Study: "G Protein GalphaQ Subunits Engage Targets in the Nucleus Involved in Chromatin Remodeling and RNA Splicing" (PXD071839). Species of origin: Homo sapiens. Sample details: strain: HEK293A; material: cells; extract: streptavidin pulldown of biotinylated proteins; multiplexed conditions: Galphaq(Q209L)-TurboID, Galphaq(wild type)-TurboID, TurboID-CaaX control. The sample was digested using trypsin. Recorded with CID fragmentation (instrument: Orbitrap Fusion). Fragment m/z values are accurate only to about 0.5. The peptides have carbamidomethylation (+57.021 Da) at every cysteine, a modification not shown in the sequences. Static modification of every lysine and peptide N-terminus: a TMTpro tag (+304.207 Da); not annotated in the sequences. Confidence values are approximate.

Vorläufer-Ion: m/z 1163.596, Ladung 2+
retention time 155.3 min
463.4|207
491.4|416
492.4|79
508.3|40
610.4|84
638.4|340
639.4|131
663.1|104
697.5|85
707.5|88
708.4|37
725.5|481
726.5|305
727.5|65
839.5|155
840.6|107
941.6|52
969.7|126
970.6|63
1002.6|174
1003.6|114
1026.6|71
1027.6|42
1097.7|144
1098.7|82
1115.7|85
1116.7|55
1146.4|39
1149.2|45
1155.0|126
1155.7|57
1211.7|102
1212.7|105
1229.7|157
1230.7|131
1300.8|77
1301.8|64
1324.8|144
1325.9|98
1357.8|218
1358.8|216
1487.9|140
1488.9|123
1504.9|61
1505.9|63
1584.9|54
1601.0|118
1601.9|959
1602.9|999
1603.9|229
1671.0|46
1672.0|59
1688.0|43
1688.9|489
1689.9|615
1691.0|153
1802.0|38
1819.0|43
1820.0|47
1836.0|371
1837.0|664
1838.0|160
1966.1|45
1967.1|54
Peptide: WFSPFGANLYLSMFWR - confident, 99%
Modified residues: only the fixed ones
Formula: C109[13C]7H157N23[15N]2O24S
Calculated mass: 2325.1730 Da
Bonds covered: 14 of 15
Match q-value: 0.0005
Source protein: Bifunctional ligase/repressor BirA (birA, P06709)
Protein's organism: Escherichia coli
Observed mass: 2325.177 Da
Residues whose order the peaks leave open: W15-R16
Ion assignments: 463.4 a1; 491.4 b1; 492.4 b1 isotope; 508.3 y3; 610.4 a2; 638.4 b2; 639.4 y4; 697.5 a3; 707.5 b3-H2O; 725.5 b3; 726.5 y5; 727.5 y5 isotope; 839.5 y6; 840.6 y6 isotope; 941.6 a5; 969.7 b5; 970.6 b5 isotope; 1002.6 y7; 1003.6 y7 isotope; 1026.6 b6; 1027.6 b6 isotope; 1097.7 b7; 1098.7 b7 isotope; 1115.7 y8; 1116.7 y8 isotope; 1155.0 parent-H2O 2+; 1211.7 b8; 1212.7 y9-NH3; 1229.7 y9; 1230.7 y9 isotope; 1300.8 y10; 1301.8 y10 isotope; 1324.8 b9; 1325.9 b9 isotope; 1357.8 y11; 1358.8 y11 isotope; 1487.9 b10; 1488.9 b10 isotope; 1504.9 y12; 1505.9 y12 isotope; 1584.9 y13-NH3; 1601.0 b11; 1601.9 y13; 1602.9 y13 isotope; 1672.0 y14-NH3; 1688.0 b12; 1688.9 y14; 1689.9 y14 isotope; 1802.0 b13-NH3; 1836.0 y15; 1966.1 b14; 1967.1 b14 isotope